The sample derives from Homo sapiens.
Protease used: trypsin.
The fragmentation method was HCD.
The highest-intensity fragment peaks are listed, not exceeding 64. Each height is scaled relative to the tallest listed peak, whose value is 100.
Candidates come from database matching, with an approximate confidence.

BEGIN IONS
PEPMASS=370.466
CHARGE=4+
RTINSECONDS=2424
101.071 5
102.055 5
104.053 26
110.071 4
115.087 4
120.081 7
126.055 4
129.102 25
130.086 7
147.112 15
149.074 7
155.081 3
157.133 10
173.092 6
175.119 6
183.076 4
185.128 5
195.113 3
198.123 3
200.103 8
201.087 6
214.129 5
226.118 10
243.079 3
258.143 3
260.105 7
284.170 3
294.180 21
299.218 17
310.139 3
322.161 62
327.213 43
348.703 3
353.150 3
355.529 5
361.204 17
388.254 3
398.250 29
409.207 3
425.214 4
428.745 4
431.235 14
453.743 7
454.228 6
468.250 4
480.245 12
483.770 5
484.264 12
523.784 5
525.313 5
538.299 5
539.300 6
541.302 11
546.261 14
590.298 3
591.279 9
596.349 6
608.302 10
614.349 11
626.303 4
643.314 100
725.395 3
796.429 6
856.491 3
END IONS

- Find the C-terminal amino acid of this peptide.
  Lysine [K].

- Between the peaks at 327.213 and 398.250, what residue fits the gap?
  Measured gap 71.037 versus residue mass 71.037: a match to alanine (A).

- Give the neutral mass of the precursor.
  The value is 1477.835 Da, the product of (m/z − 1.00728) and 4.

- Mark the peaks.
  327.213 [b_3+]; 398.250 [b_4+]; 129.102 [y_1-H2O+]; 361.204 [y_9+++]; 299.218 [a_3+]; 147.112 [y_1+]; 484.264 [y_8-NH3++]; 541.302 [y_9++]; 614.349 [y_5+]; 130.086 [y_1-NH3+]; 102.055 [imm E]; 101.071 [imm Q]; 483.770 [y_8-H2O++]; 214.129 [b_2+]; 428.745 [y_7++]; 388.254 [y_3+]; 258.143 [y_2-NH3+]; 856.491 [y_7+]

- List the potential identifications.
  RGLAPQNKPELQK
Confidence in the match: 0.99

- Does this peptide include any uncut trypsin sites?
  1, after R1.

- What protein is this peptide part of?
  Protein FAM107B (FAM107B, Q9H098), residues 43 to 55.

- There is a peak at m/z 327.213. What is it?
  The peak at m/z 327.213 is b_3+: the first 3 residues (RGL), charge 1+.

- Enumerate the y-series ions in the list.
  y1, y3, y5, y7 and y9.